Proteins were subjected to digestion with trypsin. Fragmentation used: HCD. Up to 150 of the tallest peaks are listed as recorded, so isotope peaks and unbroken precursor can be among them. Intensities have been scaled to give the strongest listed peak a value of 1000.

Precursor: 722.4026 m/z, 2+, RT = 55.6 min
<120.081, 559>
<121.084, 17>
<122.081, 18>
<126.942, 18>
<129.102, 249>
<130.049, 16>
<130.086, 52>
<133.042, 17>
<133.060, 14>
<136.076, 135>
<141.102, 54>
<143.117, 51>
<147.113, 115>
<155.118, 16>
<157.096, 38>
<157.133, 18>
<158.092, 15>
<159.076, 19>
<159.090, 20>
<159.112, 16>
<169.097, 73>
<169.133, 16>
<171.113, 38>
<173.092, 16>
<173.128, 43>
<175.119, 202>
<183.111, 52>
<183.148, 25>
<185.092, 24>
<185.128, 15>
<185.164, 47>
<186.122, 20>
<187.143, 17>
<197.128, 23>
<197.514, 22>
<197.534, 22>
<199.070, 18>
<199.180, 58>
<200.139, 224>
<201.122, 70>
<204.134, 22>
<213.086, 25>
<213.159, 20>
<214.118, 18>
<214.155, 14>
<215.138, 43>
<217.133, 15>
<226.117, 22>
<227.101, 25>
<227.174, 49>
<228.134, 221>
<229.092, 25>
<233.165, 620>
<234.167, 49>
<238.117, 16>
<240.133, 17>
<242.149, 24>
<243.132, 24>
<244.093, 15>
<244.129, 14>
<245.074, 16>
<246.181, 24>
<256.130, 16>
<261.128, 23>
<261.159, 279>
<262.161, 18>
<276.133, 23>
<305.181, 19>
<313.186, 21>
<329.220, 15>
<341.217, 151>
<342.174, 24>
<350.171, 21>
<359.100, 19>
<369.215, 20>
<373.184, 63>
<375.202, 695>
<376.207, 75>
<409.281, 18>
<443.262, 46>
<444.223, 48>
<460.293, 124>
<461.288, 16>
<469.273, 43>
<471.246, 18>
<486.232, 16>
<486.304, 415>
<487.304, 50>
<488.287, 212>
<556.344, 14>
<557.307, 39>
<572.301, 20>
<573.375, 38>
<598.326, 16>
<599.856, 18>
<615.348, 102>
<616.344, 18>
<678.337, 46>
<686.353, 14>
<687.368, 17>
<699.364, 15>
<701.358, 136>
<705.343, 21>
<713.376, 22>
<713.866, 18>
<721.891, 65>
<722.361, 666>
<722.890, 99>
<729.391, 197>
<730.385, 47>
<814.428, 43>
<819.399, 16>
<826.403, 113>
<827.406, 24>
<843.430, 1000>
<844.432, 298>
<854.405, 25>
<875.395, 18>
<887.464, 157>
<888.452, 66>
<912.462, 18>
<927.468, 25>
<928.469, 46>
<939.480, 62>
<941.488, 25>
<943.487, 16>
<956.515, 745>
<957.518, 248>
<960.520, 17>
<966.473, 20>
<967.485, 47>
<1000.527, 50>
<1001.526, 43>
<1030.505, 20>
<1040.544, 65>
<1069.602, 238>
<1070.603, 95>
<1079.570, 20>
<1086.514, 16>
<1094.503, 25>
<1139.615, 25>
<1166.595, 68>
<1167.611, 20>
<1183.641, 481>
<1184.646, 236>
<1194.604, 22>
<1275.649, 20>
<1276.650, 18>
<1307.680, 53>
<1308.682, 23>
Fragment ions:
175.12: y1 +R
486.30: y4 +PTI
615.35: y5 +E
729.39: y6 +N
843.43: y7 +N
956.52: y8 +I
1069.60: y9 +L
1183.64: y10 +N
261.16: b2 +FI
375.20: b3 +N
488.29: b4 +L
158.09: y1-NH3
469.27: y4-NH3
826.40: y7-NH3
233.17: a2
460.29: a4
187.14: int(TI-CO)
197.13: int(TI-H2O)
199.18: int(LI-CO)
200.14: int(IN-CO)
215.14: int(TI)
227.10: int(EP)
227.17: int(LI)
228.13: int(IN)
229.09: int(NN)
244.09: int(NE)
341.22: int(INL)
120.08: F immonium
121.08: F immonium iso1
234.17: a2 iso1
262.16: b2 iso1
376.21: b3 iso1
487.30: y4 iso1
827.41: y7-NH3 iso1
844.43: y7 iso1
957.52: y8 iso1
1070.60: y9 iso1
1184.65: y10 iso1
Peptide call: FINLINNEPTIR
How sure: almost certain
Lower-ranked matches: none in contention
Calculated monoisotopic mass: 1442.7882 Da | Bonds covered: 8 of 11 | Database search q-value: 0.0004